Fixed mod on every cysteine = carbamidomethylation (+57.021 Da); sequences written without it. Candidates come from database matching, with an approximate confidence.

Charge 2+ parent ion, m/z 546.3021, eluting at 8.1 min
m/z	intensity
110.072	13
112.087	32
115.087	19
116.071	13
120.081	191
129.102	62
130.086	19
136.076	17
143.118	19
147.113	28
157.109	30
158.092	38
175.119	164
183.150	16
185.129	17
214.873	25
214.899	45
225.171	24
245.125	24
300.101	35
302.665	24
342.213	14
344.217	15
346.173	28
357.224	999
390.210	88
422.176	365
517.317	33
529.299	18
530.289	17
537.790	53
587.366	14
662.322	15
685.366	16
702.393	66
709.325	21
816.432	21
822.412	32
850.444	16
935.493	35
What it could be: {"RIIGFDNTR": "99%"}
Precursor mass error: +1.2 ppm
Intensity explained: 29%
Cleavages seen: 7 of 8
Precursor neutral mass: 1090.590 Da
Residues the ladder does not order: G4-F5
Explained peaks:
110.072	13	?
112.087	32	immonium R-NH3
115.087	19	?
116.071	13	?
120.081	191	immonium F
129.102	62	?
130.086	19	?
136.076	17	?
143.118	19	?
147.113	28	?
157.109	30	y1-H2O
158.092	38	y1-NH3
175.119	164	y1
183.150	16	?
185.129	17	?
214.873	25	?
214.899	45	?
225.171	24	?
245.125	24	?
300.101	35	?
302.665	24	?
342.213	14	?
344.217	15	?
346.173	28	?
357.224	999	?
390.210	88	y3
422.176	365	?
517.317	33	?
529.299	18	?
530.289	17	?
537.790	53	precursor-NH3++
587.366	14	b5
662.322	15	?
685.366	16	b6-NH3
702.393	66	b6
709.325	21	y6
816.432	21	b7
822.412	32	y7
850.444	16	?
935.493	35	y8

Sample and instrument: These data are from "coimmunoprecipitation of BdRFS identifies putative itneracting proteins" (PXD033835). The sample material stems from Brachypodium distachyon. Protein digestion was performed with trypsin. The instrument in this experiment was Q Exactive HF; ions were fragmented by HCD.